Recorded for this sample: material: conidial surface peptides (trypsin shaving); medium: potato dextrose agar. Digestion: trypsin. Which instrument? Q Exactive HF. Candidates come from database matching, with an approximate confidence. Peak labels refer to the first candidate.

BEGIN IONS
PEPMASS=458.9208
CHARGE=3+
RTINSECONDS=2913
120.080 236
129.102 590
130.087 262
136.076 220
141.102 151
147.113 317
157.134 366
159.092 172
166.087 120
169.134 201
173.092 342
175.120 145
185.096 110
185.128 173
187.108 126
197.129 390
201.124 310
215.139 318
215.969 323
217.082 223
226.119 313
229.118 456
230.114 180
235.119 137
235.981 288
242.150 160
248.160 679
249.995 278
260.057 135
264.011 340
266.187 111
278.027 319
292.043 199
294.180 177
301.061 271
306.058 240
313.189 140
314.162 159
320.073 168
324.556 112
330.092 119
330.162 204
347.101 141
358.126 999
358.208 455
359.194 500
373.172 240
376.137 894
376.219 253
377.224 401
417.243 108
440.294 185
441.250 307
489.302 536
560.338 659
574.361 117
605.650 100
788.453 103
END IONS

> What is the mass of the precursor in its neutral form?
Computed: 1373.741 Da. Method: (m/z − 1.00728) × 3.

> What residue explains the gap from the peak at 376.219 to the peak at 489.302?
The spacing of 113.083 matches leucine or isoleucine (L/I), whose residue mass is 113.084.

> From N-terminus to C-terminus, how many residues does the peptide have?
A total of 13 residues.

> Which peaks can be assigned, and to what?
147.113: y1+
248.160: y2+
376.219: y3+
489.302: y4+
560.338: y5+
788.453: y7+
373.172: b4+
129.102: y1-H2O+
130.087: y1-NH3+
358.208: y3-H2O+
359.194: y3-NH3+
226.119: b3-H2O+
313.189: internal AIQ

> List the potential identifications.
GSVEITDLAIQTK
Conf.: 99%

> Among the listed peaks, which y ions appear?
y1, y2, y3, y4, y5 and y7.

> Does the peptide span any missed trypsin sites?
Missed cleavages: none.